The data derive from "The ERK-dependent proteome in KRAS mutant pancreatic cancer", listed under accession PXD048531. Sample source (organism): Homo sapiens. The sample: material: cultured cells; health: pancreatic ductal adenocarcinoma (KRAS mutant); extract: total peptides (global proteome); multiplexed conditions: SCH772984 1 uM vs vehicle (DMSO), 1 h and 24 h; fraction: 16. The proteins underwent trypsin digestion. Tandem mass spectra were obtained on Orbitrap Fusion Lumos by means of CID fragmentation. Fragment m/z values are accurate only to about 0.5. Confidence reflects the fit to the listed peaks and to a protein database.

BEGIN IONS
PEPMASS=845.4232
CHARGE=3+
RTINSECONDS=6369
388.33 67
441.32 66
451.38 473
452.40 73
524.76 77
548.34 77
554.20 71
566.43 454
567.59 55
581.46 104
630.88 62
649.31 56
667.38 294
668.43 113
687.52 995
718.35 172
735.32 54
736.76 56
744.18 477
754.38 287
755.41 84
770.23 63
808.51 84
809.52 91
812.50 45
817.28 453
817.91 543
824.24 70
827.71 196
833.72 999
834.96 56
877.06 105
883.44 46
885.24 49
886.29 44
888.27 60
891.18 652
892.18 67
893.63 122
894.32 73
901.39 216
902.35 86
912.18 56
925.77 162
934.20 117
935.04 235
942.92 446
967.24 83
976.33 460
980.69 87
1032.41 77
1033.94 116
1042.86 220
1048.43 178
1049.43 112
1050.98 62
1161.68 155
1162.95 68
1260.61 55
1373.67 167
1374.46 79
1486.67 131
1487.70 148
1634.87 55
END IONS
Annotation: 451.38 (y(1)+), 566.43 (y(2)+), 667.38 (y(3)+), 754.38 (y(4)+), 901.39 (y(5)+), 1048.43 (y(6)+), 524.76 (y(6)++), 1161.68 (y(7)+), 581.46 (y(7)++), 770.23 (b(4)+), 885.24 (b(5)+), 1032.41 (b(6)+), 1260.61 (b(9)+), 630.88 (b(9)++), 1373.67 (b(10)+), 687.52 (b(10)++), 1486.67 (b(11)+), 744.18 (b(11)++), 817.28 (b(12)++), 891.18 (b(13)++), 934.20 (b(14)++), 1042.86 (b(16)++), 649.31 (y(3)-H2O+), 808.51 (b(12)-H2O++), 925.77 (b(14)-H2O++), 976.33 (b(15)-H2O++ or y(15)-H2O++), 1033.94 (b(16)-H2O++ or b(16)-NH3++), 452.40 (y(1)+ isotope), 567.59 (y(2)+ isotope), 668.43 (y(3)+ isotope), 755.41 (y(4)+ isotope), 902.35 (y(5)+ isotope), 1049.43 (y(6)+ isotope), 1487.70 (b(11)+ isotope)
Potential peptides:
#1 [+304.2071]-TC[+57.0215]GFDFGGNIIM[+15.9949]FSTDK[+304.2071], almost certain, 99%
Mods: a TMTpro tag on the N-terminus, carbamidomethylation on C2, oxidation on M12 and a TMTpro tag on K17; Molecular formula: C100[13C]14H174N22[15N]4O34S2; Calculated mass: 2533.2478 Da; Backbone bonds with an ion: 11 of 16; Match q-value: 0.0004; Taxon: Homo sapiens; Observed mass: 2533.248 Da